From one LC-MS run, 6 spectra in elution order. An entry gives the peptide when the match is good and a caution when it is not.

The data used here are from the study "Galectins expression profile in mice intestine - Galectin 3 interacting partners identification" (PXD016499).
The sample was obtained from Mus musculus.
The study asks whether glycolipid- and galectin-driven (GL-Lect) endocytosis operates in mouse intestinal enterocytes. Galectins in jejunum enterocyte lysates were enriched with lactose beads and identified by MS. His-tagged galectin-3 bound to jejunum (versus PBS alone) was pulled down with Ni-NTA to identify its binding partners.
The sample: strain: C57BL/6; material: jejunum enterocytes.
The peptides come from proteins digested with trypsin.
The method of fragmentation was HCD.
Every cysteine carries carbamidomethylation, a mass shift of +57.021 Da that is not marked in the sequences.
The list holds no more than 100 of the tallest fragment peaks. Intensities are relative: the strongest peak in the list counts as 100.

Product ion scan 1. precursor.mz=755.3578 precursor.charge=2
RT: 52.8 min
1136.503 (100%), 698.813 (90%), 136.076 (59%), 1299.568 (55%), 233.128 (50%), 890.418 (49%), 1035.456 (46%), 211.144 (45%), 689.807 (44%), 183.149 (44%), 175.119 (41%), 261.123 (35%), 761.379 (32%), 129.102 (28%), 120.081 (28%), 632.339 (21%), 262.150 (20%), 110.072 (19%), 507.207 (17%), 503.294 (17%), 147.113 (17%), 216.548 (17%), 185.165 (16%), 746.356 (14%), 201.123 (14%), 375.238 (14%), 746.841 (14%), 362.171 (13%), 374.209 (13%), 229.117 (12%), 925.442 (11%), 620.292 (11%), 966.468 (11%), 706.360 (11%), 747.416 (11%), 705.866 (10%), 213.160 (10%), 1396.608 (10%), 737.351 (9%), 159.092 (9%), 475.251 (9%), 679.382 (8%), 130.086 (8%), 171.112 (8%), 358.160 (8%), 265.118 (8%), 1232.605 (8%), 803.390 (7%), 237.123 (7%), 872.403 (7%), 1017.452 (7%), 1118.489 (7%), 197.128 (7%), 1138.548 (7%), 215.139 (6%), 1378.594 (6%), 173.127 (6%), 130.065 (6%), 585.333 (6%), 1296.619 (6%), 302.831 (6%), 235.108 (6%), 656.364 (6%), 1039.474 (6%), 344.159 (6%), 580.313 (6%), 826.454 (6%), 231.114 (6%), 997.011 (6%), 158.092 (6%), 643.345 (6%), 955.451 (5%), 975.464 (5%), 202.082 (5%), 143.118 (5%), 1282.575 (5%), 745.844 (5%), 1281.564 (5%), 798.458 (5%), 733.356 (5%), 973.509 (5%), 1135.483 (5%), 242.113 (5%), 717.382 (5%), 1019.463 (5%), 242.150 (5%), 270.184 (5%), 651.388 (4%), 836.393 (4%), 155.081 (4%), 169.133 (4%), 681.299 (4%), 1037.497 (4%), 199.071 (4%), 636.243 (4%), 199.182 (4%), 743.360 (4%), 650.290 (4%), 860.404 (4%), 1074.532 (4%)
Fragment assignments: nothing assigned
Peptide: unassigned
Neutral mass: 1508.701 Da

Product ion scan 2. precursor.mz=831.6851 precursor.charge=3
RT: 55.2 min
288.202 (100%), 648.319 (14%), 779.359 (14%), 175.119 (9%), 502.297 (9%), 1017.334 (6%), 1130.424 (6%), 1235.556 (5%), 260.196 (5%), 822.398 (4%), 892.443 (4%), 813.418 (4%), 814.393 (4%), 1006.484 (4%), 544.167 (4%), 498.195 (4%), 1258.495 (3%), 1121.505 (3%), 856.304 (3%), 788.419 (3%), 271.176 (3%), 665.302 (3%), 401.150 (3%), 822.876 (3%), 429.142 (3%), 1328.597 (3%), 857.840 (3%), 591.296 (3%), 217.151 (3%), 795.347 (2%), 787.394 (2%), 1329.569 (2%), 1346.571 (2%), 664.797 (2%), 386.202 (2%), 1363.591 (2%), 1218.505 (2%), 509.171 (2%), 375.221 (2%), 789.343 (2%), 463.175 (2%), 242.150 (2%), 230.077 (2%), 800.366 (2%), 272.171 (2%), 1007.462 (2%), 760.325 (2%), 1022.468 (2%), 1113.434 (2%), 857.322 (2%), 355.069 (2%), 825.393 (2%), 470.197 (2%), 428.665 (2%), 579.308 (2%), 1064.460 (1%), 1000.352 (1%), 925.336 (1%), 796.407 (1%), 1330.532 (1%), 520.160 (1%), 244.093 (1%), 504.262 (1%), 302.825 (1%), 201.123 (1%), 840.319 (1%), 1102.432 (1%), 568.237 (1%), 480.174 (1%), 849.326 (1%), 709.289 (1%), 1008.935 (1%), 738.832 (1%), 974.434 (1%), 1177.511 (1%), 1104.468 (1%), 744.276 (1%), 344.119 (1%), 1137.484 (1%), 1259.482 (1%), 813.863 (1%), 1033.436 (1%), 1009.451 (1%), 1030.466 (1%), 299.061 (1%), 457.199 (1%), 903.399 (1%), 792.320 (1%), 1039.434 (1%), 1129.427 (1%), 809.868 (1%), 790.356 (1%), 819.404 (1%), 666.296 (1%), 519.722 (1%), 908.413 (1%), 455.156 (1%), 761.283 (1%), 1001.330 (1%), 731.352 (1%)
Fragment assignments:
- y2, 260.196
- y3, 375.221
- y4, 504.262
- y5, 591.296
- y6, 648.319
- y7, 779.359
- y8, 892.443
- y9, 1006.484
- y10, 1121.505
- y11, 1235.556
- y12, 1363.591
- b5, 498.195
- b9, 1017.334
- b9++, 509.171
- b10, 1130.424
- b11, 1258.495
- b13++, 744.276
- b15++, 857.840
- y10-NH3, 1104.468
- y12-NH3, 1346.571
- y14-H2O++, 809.868
- b5-H2O, 480.174
- b15-NH3++, 849.326
- a5, 470.197
- a10, 1102.432
- NDN internal, 344.119
- NDNL internal, 457.199
Peptide: DGTSHPN(+0.98)M(+15.99)CLQNDNLMGSEDLK (confidence 0.90)
Error: +3.2 ppm
Backbone bonds with an ion: 13 of 21
Neutral mass: 2492.033 Da
Stretches of unproven order: D1-H5, P6-C9, L21-K22

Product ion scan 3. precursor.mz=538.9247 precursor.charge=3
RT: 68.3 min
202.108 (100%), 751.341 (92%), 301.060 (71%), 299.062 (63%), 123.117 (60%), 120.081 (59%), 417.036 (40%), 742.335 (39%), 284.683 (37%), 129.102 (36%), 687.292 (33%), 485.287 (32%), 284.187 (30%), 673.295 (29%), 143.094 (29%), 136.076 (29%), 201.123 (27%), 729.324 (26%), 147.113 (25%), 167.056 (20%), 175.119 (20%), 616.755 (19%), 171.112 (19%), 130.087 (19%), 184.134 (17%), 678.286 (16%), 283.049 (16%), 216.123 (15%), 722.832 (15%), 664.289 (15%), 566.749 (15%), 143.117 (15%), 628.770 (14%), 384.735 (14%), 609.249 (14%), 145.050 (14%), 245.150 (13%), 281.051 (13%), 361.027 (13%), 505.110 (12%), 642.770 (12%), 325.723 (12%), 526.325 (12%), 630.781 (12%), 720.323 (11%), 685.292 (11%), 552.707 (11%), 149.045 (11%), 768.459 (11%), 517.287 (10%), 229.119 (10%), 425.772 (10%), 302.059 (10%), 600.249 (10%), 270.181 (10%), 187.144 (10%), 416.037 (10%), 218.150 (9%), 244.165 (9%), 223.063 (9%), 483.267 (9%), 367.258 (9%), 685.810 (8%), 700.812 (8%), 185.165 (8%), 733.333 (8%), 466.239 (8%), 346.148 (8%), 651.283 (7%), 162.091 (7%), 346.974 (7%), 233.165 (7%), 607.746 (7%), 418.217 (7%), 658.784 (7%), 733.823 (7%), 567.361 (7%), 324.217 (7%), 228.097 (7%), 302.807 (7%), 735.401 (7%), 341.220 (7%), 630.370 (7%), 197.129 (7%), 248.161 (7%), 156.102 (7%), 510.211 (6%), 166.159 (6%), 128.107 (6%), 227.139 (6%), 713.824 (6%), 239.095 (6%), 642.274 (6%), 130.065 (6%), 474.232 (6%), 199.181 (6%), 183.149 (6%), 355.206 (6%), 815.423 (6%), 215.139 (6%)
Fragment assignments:
- y1, 147.113
- y2, 218.150
- y3, 355.206
- y4, 483.267
- y11++, 616.755
- y12++, 673.295
- y13++, 722.832
- y14++, 751.341
- b2, 171.112
- b3, 270.181
- y1-H2O, 129.102
- y1-NH3, 130.087
- y2-NH3, 201.123
- y4-NH3, 466.239
- y11-H2O++, 607.746
- y12-H2O++, 664.289
- y13-H2O++, 713.824
- y14-H2O++, 742.335
- a2, 143.117
- imm. F, 120.081
Peptide: LGVLGFFSTGDQHAK, carrying a calcium ion in place of two protons (+37.947 Da) at an undetermined site (confidence 0.90)
Neutral mass: 1613.752 Da

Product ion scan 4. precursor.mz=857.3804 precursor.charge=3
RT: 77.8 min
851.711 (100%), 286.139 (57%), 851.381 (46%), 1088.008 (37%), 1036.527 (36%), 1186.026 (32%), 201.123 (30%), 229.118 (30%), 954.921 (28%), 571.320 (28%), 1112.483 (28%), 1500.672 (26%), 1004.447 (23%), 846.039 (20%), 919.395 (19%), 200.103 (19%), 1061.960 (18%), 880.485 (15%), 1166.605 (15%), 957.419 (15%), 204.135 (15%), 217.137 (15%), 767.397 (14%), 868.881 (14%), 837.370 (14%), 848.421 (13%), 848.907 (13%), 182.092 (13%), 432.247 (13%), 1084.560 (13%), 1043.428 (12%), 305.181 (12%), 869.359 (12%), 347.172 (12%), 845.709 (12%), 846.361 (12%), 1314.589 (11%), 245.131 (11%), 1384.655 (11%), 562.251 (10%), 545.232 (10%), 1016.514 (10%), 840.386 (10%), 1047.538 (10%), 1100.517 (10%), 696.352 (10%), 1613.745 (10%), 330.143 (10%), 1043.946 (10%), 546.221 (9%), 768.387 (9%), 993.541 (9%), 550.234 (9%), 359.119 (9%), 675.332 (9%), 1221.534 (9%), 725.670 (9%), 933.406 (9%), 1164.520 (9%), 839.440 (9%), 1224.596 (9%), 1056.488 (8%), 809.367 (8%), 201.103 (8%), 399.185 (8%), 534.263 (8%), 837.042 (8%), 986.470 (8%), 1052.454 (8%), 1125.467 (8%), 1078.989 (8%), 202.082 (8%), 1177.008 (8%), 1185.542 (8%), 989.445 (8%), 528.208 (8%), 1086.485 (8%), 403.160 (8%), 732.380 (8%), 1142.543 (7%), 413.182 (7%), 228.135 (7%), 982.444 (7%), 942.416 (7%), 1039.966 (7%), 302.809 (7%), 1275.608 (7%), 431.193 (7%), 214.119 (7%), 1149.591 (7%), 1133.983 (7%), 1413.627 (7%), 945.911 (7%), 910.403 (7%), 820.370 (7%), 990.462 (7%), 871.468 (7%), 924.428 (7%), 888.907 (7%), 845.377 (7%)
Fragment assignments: nothing assigned
Peptide: unknown
Neutral mass: 2569.119 Da

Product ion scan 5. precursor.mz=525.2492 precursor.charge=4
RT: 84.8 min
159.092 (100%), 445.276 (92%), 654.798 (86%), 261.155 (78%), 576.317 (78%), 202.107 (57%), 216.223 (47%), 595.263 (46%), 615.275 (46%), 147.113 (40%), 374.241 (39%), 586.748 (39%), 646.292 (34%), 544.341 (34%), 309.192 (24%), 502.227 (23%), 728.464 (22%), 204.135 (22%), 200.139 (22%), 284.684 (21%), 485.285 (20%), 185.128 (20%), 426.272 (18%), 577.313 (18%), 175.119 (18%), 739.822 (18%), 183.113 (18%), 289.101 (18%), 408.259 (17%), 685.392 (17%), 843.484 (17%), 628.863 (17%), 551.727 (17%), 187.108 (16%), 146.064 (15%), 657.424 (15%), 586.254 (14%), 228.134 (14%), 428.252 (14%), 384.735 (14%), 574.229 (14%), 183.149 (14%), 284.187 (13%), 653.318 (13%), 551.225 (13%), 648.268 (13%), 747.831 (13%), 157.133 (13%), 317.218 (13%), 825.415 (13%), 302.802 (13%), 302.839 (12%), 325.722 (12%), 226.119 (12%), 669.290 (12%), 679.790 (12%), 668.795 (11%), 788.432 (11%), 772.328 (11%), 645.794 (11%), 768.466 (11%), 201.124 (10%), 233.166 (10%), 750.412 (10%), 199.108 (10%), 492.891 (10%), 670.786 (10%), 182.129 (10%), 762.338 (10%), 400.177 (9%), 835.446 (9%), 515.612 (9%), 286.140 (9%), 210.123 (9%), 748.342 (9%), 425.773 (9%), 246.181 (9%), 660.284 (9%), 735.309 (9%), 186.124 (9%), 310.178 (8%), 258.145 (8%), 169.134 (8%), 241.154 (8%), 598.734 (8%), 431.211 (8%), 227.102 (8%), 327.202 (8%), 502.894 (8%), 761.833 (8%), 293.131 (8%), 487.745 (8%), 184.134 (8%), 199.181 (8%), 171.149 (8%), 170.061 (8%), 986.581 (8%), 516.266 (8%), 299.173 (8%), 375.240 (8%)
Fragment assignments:
- y1, 147.113
- y2, 204.135
- y3, 261.155
- y4, 374.241
- y5, 445.276
- y6, 576.317
- y12++, 679.790
- y14++, 772.328
- b2, 228.134
- b3, 327.202
- b4, 426.272
- y2-H2O, 186.124
- y2-NH3, 187.108
- y5-NH3, 428.252
- y12-H2O++, 670.786
- y13-NH3++, 735.309
- b2-H2O, 210.123
- b3-H2O, 309.192
- b3-NH3, 310.178
- b4-H2O, 408.259
- a2, 200.139
- VEG internal, 286.140
- ALGG internal, 299.173
- imm. W, 159.092
Peptide: QVVVEGQEPANFWMALGGK and a calcium ion in place of two protons (+37.947 Da), position not fixed by the fragments (confidence 0.90)
Neutral mass: 2096.968 Da

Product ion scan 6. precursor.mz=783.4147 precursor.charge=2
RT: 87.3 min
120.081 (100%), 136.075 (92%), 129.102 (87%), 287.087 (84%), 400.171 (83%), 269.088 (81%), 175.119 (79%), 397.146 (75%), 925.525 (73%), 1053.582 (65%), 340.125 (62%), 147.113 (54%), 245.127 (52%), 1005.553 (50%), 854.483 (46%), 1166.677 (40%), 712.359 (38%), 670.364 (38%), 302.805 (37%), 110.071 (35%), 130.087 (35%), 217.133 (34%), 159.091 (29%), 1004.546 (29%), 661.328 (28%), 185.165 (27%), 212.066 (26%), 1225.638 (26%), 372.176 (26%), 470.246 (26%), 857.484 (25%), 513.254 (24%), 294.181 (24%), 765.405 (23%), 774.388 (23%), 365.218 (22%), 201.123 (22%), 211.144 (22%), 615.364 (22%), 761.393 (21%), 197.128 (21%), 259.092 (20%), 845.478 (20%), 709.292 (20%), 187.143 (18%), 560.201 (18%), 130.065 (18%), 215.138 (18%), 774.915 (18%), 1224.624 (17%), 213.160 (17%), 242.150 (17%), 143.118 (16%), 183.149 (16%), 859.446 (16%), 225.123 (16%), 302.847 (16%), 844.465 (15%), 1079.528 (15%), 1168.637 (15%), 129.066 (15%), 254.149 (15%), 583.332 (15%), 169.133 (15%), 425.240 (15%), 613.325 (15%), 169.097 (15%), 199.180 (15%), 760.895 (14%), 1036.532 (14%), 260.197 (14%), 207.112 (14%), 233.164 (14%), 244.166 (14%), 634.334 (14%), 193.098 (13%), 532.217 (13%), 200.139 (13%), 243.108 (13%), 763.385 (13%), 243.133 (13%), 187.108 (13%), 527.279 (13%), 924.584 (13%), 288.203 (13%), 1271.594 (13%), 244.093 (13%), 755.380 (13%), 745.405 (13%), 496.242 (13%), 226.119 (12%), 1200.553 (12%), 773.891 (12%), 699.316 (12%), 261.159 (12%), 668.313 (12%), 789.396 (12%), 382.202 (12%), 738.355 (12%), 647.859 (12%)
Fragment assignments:
- y1, 175.119
- y4, 470.246
- y5, 583.332
- y6, 670.364
- y8, 854.483
- y9, 925.525
- y10, 1053.582
- y11, 1166.677
- b2, 287.087
- b3, 400.171
- b4, 513.254
- b6, 712.359
- a2, 259.092
- a3, 372.176
- imm. H, 110.071
Peptide: (+42.01)-DELLQAALSLSHAR (confidence 0.85) / none of these (confidence 0.15)
Error: -3.9 ppm
Backbone bonds with an ion: 9 of 13
Neutral mass: 1564.815 Da
Stretches of unproven order: D1-E2, A7-L8, S11-A13